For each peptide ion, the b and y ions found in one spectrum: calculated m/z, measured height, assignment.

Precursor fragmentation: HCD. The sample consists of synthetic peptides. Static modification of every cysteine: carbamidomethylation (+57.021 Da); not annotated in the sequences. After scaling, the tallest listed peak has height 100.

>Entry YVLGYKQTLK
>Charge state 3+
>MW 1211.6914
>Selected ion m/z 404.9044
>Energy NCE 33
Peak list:
147.11	100 (y1);
260.20	12 (y2);
263.14	21 (b2);
309.20	3 (y5 2+);
361.24	20 (y3);
376.22	1 (b3);
390.73	17 (y6 2+);
419.25	70 (y7 2+);
433.24	3 (b4);
475.79	66 (y8 2+);
489.30	33 (y4);
525.32	11 (y9 2+);
617.40	42 (y5);
780.46	16 (y6);
837.48	80 (y7);
950.57	7 (y8)

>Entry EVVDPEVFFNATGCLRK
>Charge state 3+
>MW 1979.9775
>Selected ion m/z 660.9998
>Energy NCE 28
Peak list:
147.11	2 (y1);
229.12	17 (b2);
303.21	1 (y2);
328.19	1 (b3);
367.70	1 (y6 2+);
416.30	1 (y3);
443.21	2 (b4);
460.24	1 (y8 2+);
533.78	3 (y9 2+);
540.27	3 (b5);
576.33	1 (y4);
607.31	10 (y10 2+);
633.35	4 (y5);
656.85	11 (y11 2+);
721.37	7 (y12 2+);
734.40	5 (y6);
769.89	100 (y13 2+);
805.43	5 (y7);
827.41	38 (y14 2+);
876.94	30 (y15 2+);
919.48	7 (y8);
926.47	1 (y16 2+);
1066.55	6 (y9);
1213.61	9 (y10);
1312.68	1 (y11)

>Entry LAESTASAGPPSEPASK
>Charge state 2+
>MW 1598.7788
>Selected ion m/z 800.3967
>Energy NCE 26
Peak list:
147.11	3 (y1);
185.13	13 (b2);
234.14	6 (y2);
314.17	12 (b3);
401.20	5 (b4);
402.23	43 (y4);
406.71	2 (y8 2+);
502.25	5 (b5);
531.28	6 (y5);
573.29	9 (b6);
618.31	3 (y6);
643.81	2 (y14 2+);
660.32	7 (b7);
708.34	5 (y15 2+);
715.36	6 (y7);
731.36	8 (b8);
743.85	2 (y16 2+);
788.38	12 (b9);
812.41	76 (y8);
869.44	100 (y9);
940.47	37 (y10);
1027.51	63 (y11);
1098.54	30 (y12);
1198.56	9 (b13);
1199.59	16 (y13);
1286.62	14 (y14);
1415.66	4 (y15)

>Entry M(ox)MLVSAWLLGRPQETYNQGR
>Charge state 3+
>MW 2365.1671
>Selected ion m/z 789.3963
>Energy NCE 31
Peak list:
175.12	9 (y1);
279.08	45 (b2);
360.20	7 (y3);
392.17	32 (b3);
491.24	2 (b4);
624.81	5 (y10 2+);
653.32	18 (y11 2+);
709.86	11 (y12 2+);
738.35	2 (y6);
766.40	15 (y13 2+);
859.44	29 (y14 2+);
894.96	26 (y15 2+);
938.48	100 (y16 2+);
988.01	52 (y17 2+);
1044.55	60 (y18 2+);
1092.51	8 (y9)

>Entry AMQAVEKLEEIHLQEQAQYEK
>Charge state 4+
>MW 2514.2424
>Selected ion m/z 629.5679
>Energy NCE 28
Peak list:
147.11	7 (y1);
203.08	27 (b2);
220.11	1 (y3 2+);
276.16	3 (y2);
331.14	14 (b3);
402.18	4 (b4);
439.22	6 (y3);
500.76	1 (b9 2+);
501.25	2 (b5);
512.24	1 (y8 2+);
567.28	4 (y4);
568.78	1 (y9 2+);
586.63	1 (y14 3+);
629.33	46 (y15 3+);
637.31	9 (y10 2+);
638.31	9 (y5);
650.33	1 (b17 3+);
672.34	9 (y16 3+);
693.85	14 (y11 2+);
705.36	20 (y17 3+);
729.04	76 (y18 3+);
758.38	7 (y12 2+);
758.39	7 (b7);
771.73	100 (y19 3+);
815.41	20 (y20 3+);
822.90	9 (y13 2+);
875.45	2 (b15 2+);
879.44	10 (y14 2+);
895.42	5 (y7);
943.49	4 (y15 2+);
1008.01	6 (y16 2+);
1023.47	6 (y8);
1057.54	4 (y17 2+);
1093.06	2 (y18 2+);
1136.56	5 (y9);
1273.62	1 (y10)

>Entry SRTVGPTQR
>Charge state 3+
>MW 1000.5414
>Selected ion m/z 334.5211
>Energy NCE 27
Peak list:
175.12	60 (y1);
244.14	18 (b2);
251.14	35 (y4 2+);
279.65	3 (y5 2+);
303.18	23 (y2);
345.19	49 (b3);
404.23	63 (y3);
444.26	26 (b4);
457.76	4 (y8 2+);
501.28	100 (y4);
558.30	22 (y5)

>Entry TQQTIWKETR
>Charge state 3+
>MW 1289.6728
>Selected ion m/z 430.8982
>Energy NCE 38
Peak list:
175.12	27 (y1);
230.11	24 (b2);
267.16	4 (y4 2+);
276.17	84 (y2);
358.17	3 (b3);
360.20	14 (y5 2+);
405.21	58 (y3);
416.74	3 (y6 2+);
459.22	2 (b4);
467.26	4 (y7 2+);
533.30	79 (y4);
719.38	100 (y5);
832.47	26 (y6);
933.52	17 (y7);
1061.57	1 (y8)

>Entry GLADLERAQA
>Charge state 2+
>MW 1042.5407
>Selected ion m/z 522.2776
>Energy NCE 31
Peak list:
171.11	53 (b2);
242.15	11 (b3);
357.18	8 (b4);
445.25	14 (y4);
574.29	36 (y5);
687.38	49 (y6);
755.40	6 (b7);
802.41	73 (y7);
826.44	4 (b8);
873.44	100 (y8)

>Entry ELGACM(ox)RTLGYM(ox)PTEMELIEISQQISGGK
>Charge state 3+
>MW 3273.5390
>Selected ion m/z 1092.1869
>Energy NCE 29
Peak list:
147.11	8 (y1);
204.13	9 (y2);
243.13	12 (b2);
261.16	25 (y3);
300.16	7 (b3);
348.19	69 (y4);
461.27	27 (y5);
589.33	18 (y6);
634.79	7 (b11 2+);
708.31	20 (b12 2+);
717.39	22 (y7);
804.42	96 (y8);
807.36	12 (b14 2+);
871.88	22 (b15 2+);
917.51	68 (y9);
930.47	18 (y17 2+);
937.40	18 (b16 2+);
1001.92	27 (b17 2+);
1046.55	100 (y10);
1048.49	39 (b9);
1058.46	29 (b18 2+);
1105.51	17 (b10);
1159.63	59 (y11);
1268.58	30 (b11);
1272.72	34 (y12);
1401.76	17 (y13);
1415.61	50 (b12);
1532.80	12 (y14)

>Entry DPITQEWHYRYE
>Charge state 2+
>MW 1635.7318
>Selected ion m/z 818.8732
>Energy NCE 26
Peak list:
213.09	12 (b2);
326.17	14 (b3);
427.22	11 (b4);
467.22	16 (y3);
555.28	3 (b5);
630.29	24 (y4);
656.29	36 (y9 2+);
663.81	23 (b10 2+);
684.32	14 (b6);
712.83	13 (y10 2+);
745.35	10 (b11 2+);
761.36	100 (y11 2+);
767.35	26 (y5);
870.40	6 (b7);
953.43	21 (y6);
1007.46	7 (b8);
1082.47	15 (y7);
1170.52	4 (b9);
1210.53	13 (y8);
1311.58	19 (y9)

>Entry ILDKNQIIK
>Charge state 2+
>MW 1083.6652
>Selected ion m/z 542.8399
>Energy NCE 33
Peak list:
147.11	41 (y1);
227.18	22 (b2);
260.20	24 (y2);
342.20	5 (b3);
356.70	7 (b6 2+);
372.24	12 (y6 2+);
373.28	4 (y3);
413.25	1 (b7 2+);
429.76	23 (y7 2+);
470.30	3 (b4);
486.30	56 (y8 2+);
501.34	7 (y4);
584.34	5 (b5);
615.38	26 (y5);
712.40	48 (b6);
743.48	28 (y6);
825.48	25 (b7);
858.50	100 (y7);
938.57	5 (b8);
971.59	31 (y8)

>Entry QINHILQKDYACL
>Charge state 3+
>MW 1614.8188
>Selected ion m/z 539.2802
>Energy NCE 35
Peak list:
132.10	100 (y1);
242.15	19 (b2);
292.13	79 (y2);
356.19	7 (b3);
363.17	3 (y3);
493.25	35 (b4);
545.80	11 (b9 2+);
606.34	29 (b5);
630.82	7 (y10 2+);
662.85	6 (b11 2+);
719.42	34 (b6);
769.35	10 (y6);
847.48	41 (b7);
897.41	6 (y7);
1010.50	11 (y8);
1090.60	3 (b9)

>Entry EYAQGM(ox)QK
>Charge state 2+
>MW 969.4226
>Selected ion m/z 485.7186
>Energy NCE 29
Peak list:
147.11	10 (y1);
293.11	14 (b2);
339.67	27 (y6 2+);
422.21	9 (y3);
479.23	100 (y4);
607.29	49 (y5);
678.32	66 (y6)

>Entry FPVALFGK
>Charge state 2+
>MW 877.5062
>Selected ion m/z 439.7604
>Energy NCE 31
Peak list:
147.11	4 (y1);
204.13	8 (y2);
245.13	11 (b2);
268.17	6 (y5 2+);
344.20	2 (b3);
351.20	18 (y3);
366.23	100 (y7 2+);
415.23	3 (b4);
464.29	11 (y4);
528.32	4 (b5);
535.32	46 (y5);
634.39	44 (y6);
731.45	28 (y7)